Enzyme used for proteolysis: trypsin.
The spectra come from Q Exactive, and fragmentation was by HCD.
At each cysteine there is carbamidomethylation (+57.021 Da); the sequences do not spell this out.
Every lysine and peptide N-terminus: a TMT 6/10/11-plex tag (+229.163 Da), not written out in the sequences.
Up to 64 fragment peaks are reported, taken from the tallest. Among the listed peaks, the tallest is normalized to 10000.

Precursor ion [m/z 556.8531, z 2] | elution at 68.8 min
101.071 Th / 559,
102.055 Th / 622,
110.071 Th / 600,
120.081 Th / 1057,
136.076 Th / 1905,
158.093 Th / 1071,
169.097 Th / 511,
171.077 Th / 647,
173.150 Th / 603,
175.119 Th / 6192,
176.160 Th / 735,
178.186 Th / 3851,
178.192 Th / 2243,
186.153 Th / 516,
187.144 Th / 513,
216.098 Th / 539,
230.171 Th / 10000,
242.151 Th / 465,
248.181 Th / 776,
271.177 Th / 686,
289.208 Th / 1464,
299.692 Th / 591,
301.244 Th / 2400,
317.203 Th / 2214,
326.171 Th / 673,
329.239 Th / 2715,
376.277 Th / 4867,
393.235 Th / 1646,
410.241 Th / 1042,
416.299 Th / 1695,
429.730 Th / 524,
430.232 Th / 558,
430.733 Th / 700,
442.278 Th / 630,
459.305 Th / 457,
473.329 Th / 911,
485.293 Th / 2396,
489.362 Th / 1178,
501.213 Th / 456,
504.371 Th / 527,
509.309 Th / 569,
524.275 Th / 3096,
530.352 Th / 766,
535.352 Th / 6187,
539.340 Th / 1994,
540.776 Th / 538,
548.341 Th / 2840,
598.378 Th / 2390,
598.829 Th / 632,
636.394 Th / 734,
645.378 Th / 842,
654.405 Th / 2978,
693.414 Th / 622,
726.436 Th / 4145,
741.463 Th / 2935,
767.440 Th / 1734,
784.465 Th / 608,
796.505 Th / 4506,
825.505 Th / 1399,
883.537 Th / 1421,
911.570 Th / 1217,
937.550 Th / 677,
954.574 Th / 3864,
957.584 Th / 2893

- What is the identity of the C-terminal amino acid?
  R = arginine.

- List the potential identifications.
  {"SPALQVLR": 0.99}

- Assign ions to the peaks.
  175.119 y1+ | 796.505 y7+ | 317.203 b1+ | 485.293 b3+ | 598.378 b4+ | 726.436 b5+ | 825.505 b6+ | 158.093 y1-NH3+ | 271.177 y2-NH3+ | 289.208 a1+ | 548.341 precursor-NH3++ | 410.241 internal PALQ | 509.309 internal PALQV | 101.071 Imm-Q | 230.171 intact tag

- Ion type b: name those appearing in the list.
  b1, b3, b4, b5 and b6.